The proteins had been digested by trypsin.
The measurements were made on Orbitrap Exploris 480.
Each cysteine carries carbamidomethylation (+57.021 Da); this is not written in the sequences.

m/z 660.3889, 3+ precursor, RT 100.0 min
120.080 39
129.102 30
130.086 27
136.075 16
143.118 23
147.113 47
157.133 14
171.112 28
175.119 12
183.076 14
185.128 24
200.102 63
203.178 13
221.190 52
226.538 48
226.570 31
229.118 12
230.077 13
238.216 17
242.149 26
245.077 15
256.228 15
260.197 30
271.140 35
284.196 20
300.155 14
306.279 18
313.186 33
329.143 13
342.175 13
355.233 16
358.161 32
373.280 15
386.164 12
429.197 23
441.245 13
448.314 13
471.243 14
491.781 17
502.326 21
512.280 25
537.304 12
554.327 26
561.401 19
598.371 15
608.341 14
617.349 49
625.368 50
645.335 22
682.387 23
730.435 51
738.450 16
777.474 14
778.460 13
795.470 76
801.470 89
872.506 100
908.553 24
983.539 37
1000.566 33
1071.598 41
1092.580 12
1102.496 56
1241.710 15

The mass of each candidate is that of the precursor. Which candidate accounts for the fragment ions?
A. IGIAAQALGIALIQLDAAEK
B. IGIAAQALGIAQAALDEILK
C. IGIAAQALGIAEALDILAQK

B, peptide IGIAAQALGIAQAALDEILK. b and y ions with a match: 12 for A, 19 for B and 12 for C.

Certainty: very high, 99%
Annotated peaks:
mz,ion
147.113,y1
260.197,y2
373.280,y3
502.326,y4
617.349,y5
730.435,y6
801.470,y7
872.506,y8
1000.566,y9
1071.598,y10
1241.710,y12
171.112,b2
284.196,b3
355.233,b4
554.327,b6
625.368,b7
738.450,b8
795.470,b9
908.553,b10
129.102,y1-H2O
130.086,y1-NH3
983.539,y9-NH3
491.781,y9-H2O++
537.304,b6-NH3
608.341,b7-NH3
143.118,a2
157.133,internal IA-CO
185.128,internal IA
200.102,internal AQ
229.118,internal LD
242.149,internal GIA
245.077,internal DE
271.140,internal AAQ
300.155,internal ALD
313.186,internal QAL
342.175,internal AAQA
358.161,internal LDE
429.197,internal ALDE
471.243,internal LDEI